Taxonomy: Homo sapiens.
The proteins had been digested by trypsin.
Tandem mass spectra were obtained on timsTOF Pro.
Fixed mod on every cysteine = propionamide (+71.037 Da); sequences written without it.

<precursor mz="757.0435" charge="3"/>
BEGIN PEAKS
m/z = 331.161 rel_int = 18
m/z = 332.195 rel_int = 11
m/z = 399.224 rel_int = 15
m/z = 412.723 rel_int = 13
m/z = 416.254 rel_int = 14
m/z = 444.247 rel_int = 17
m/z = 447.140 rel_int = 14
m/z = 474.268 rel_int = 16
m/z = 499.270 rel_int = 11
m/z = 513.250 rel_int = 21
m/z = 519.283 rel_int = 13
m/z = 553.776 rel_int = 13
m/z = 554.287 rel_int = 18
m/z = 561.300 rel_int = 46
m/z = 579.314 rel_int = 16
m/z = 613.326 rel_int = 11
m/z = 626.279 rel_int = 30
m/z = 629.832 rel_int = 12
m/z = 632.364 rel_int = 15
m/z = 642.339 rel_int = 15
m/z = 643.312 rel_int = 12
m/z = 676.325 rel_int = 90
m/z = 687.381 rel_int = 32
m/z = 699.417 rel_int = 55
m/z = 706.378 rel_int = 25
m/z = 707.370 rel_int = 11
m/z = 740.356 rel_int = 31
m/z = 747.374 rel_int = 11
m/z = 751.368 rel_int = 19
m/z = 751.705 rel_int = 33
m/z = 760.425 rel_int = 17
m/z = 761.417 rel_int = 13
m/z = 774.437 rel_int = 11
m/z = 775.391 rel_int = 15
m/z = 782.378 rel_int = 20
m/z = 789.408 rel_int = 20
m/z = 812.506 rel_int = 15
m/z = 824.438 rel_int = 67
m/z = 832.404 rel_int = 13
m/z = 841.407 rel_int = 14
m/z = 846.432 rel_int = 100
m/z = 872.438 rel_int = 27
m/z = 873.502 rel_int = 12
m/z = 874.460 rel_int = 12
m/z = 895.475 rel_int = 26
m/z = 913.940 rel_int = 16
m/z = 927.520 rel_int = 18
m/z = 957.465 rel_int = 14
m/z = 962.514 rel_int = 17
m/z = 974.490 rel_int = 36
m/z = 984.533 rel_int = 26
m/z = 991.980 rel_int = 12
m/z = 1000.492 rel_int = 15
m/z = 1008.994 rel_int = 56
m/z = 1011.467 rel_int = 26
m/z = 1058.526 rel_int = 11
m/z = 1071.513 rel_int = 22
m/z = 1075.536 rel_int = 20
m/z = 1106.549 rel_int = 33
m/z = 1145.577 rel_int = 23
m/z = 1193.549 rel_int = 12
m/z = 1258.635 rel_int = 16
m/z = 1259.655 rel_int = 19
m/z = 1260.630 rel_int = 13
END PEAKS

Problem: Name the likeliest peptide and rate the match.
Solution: KSDIYVCMISYAHNVAAQGK (confident, 99%)

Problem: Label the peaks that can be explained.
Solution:
y3+ +QGK 332.195
y5+ +AA 474.268
y7+ +NV 687.381
y8+ +H 824.438
y8++ 412.723
y9+ +A 895.475
y11+ +SY 1145.577
y12++ +I 629.832
y14++ +CM 782.378
b3+ +KSD 331.161
b4+ +I 444.247
b6+ +YV 706.378
b8+ +CM 1011.467
b9-H2O+ 1106.549
b9-H2O++ 553.776
a4+ 416.254
prec-NH3+++ 751.368
prec-NH3+++ isotope 751.705

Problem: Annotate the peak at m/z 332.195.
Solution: m/z 332.195: y3+, the last 3 residues (QGK), charge 1+.

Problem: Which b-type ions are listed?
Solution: b3, b4, b6 and b8.

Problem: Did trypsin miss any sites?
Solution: 1 (after K1).